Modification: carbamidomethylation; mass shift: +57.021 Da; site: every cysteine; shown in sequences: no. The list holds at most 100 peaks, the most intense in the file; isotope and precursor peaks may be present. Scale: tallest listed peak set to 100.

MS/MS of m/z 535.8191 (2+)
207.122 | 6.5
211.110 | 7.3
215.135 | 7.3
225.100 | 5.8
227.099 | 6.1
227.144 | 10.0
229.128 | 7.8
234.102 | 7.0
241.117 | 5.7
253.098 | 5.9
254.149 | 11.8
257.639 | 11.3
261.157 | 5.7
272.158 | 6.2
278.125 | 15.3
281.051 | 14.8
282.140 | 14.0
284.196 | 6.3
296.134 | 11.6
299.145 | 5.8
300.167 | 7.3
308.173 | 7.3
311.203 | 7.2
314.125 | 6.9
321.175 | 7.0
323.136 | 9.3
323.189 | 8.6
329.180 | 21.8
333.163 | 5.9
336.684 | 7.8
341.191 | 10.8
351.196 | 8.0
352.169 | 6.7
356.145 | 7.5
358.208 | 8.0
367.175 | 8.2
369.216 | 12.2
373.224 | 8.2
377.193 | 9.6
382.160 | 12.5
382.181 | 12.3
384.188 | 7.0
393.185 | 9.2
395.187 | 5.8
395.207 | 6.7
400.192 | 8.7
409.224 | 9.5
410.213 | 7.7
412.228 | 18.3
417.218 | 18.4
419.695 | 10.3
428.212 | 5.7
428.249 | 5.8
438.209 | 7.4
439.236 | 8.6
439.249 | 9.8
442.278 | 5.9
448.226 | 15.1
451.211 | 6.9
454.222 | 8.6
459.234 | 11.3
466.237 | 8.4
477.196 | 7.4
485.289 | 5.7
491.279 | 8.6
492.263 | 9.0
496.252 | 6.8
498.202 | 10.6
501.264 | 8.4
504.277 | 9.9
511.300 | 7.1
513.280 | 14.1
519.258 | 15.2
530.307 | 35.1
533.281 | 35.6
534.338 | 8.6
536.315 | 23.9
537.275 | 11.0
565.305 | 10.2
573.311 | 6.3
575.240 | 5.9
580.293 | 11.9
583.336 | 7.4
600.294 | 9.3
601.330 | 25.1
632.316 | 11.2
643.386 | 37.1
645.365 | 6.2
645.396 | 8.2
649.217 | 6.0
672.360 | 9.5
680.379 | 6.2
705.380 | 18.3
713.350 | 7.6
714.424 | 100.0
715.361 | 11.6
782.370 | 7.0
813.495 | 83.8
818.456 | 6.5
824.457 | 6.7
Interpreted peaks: 284.196 internal-VAI, 400.192 y3-NH3, 417.218 y3, 428.249 b5, 485.289 y9^2, 513.280 y4-NH3, 530.307 y4, 643.386 y5, 714.424 y6, 813.495 y7
Best candidate: TGVVAILQNR
ID confidence: 99%
Lower-ranked matches: n/a
PTMs: none
Elemental formula: C46H83N15O14
Theoretical neutral mass: 1069.6244 Da
Matched intensity: 27%
Bond coverage: 6 of 9
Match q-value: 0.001
Measured neutral mass: 1069.624 Da

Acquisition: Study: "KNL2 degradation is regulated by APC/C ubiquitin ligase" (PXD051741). Sample species: Arabidopsis thaliana. Experimental condition: extract: IgG bead affinity purification, in-gel tryptic digest. Enzyme used for proteolysis: trypsin. MS/MS acquired on maXis.